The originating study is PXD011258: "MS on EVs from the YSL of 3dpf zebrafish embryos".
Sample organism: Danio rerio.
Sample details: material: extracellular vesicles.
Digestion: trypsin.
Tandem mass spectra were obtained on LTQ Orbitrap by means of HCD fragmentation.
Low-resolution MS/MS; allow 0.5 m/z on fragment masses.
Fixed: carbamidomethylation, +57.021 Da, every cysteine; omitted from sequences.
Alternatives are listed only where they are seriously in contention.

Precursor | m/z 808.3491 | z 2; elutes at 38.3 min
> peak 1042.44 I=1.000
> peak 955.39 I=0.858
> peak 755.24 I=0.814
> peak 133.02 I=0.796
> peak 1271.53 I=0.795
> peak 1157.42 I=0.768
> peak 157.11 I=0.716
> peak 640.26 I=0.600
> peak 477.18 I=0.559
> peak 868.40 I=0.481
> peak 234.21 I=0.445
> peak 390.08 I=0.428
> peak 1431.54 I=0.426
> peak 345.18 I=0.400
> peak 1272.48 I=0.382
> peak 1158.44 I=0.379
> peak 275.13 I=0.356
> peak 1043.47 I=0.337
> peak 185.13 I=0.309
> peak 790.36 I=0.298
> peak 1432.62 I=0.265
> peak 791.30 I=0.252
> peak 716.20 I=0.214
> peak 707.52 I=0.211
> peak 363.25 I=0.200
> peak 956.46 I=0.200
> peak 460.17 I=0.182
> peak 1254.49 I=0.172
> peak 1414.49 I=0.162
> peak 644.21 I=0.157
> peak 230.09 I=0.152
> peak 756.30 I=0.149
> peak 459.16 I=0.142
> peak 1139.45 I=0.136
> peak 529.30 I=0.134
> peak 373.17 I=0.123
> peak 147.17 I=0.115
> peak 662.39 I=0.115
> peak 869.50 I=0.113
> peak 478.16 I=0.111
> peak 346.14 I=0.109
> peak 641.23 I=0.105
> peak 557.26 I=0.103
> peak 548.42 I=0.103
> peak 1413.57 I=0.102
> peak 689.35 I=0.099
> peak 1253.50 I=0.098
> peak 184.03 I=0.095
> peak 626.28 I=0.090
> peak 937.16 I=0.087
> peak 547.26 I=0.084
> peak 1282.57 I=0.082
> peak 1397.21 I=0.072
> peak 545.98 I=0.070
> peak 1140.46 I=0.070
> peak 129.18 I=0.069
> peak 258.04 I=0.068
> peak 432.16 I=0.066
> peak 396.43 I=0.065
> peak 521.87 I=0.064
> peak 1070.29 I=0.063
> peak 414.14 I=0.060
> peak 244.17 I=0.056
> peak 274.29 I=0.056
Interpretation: ALCNDSSLDYNESK
How sure: 99%
Other possibilities: none
Mass error: +0.3 ppm
Backbone bonds with an ion: 12 of 13
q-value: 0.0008
Precursor neutral mass: 1614.684 Da
Cleavage: one end was not made by the enzyme
Assigned peaks:
- y9, 1042.44
- y8, 955.39
- y6, 755.24
- y11, 1271.53
- y10, 1157.42
- a2, 157.11
- y5, 640.26
- y4, 477.18
- y7, 868.40
- y2, 234.21
- y12, 1431.54
- b3, 345.18
- y11+i, 1272.48
- y10+i, 1158.44
- y9+i, 1043.47
- b2, 185.13
- y12+i, 1432.62
- y12^2, 716.20
- y3, 363.25
- y8+i, 956.46
- y4-NH3, 460.17
- y11-NH3, 1254.49
- y12-NH3, 1414.49
- b6-NH3, 644.21
- y6+i, 756.30
- b4, 459.16
- b10, 1139.45
- y1, 147.17
- y7+i, 869.50
- y4+i, 478.16
- y5+i, 641.23
- b5-NH3, 557.26
- y12-H2O, 1413.57
- b11, 1253.50
- y1-H2O, 129.18
- y9^2, 521.87